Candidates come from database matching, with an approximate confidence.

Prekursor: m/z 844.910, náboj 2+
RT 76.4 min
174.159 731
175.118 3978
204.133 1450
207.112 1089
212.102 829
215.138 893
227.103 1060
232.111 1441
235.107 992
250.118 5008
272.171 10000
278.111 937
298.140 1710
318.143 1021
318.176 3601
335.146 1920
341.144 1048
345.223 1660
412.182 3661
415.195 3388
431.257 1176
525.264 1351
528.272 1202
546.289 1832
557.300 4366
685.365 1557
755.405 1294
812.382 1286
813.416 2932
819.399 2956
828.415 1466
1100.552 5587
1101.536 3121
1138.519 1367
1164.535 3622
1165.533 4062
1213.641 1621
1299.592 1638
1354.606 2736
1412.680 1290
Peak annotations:
y1: 175.12
b3: 212.10
internal PEA: 298.14
b4: 341.14
y3: 345.22
b5: 412.18
b6: 525.26
y5: 557.30
y6: 685.37
y7: 813.42
y10: 1164.54
y10 M+1: 1165.53
Proposed peptides: {"GGPEAIGM(+15.99)FQQPDAVR": "99%"}
Mods: oxidation on M8
Share of listed intensity explained: 33%
Bond coverage: 9 of 15

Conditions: The sample was digested using trypsin. Run on Q Exactive.